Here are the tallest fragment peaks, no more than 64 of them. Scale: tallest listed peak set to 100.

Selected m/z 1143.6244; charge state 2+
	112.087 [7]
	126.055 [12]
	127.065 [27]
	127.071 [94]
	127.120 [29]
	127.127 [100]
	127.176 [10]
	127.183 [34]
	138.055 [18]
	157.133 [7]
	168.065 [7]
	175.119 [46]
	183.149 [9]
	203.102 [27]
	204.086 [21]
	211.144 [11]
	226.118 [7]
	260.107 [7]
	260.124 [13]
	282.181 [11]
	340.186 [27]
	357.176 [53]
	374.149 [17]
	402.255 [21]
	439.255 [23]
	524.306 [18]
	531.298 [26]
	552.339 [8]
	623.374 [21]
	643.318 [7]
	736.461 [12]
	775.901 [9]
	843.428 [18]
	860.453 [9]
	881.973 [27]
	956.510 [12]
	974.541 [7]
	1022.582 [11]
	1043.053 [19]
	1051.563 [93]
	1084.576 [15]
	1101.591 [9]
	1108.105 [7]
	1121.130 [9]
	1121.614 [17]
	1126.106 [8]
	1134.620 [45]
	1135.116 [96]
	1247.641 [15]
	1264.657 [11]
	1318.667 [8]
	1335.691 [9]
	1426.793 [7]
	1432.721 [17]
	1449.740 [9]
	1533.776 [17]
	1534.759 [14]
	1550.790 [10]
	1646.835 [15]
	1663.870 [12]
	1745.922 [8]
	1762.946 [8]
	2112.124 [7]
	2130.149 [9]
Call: ALPLEVLTNAYQISLEEARR, near certain, 99%
Mods: none
Chemical formula: C101H168N28O32
Theoretical neutral mass: 2285.2379 Da
Precursor mass error: -1.6 ppm
Intensity explained: 59%
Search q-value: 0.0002
Neutral mass: 2285.234 Da
Stretches of unproven order: L4-E5, Q12-I13, S14-E16, A18-R19
What each peak is:
p-NH3++	1135.116
y18++	1051.563
y1	175.119
p-H2O++	1134.620
internal PLE	340.186
y15++	881.973
y4	531.298
internal PLEV	439.255
b6	623.374
y3	402.255
y18-NH3++	1043.053
b5	524.306
y7-NH3	843.428
y12-NH3	1432.721
y13-NH3	1533.776
y14-NH3	1646.835
y9-NH3	1084.576
y10-NH3	1247.641
y8-NH3	956.510
b7	736.461
y14	1663.870
y10	1264.657
b10	1022.582
b3	282.181
internal LP	211.144
y13	1550.790
y12	1449.740
y13++	775.901
y7	860.453
y11	1335.691
internal LP-CO	183.149
y9	1101.591
y11-NH3	1318.667
y15-NH3	1745.922
internal PLEVL	552.339
y15	1762.946
b19	2112.124
imm. R-NH3	112.087
y5-NH3	643.318
a2	157.133
y19++	1108.105
b13	1426.793

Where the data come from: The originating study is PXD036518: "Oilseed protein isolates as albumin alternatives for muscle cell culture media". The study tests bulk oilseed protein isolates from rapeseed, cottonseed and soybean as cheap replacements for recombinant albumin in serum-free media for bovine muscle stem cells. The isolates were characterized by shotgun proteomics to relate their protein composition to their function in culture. Conditions of this sample: organism: Brassica napus; material: rapeseed protein isolate; extract: alkaline extraction, acid precipitation, soluble at pH 7.2, ultrafiltration 3 kDa. Cleavage enzyme: trypsin. Instrument = Orbitrap Exploris 480; fragmentation = HCD.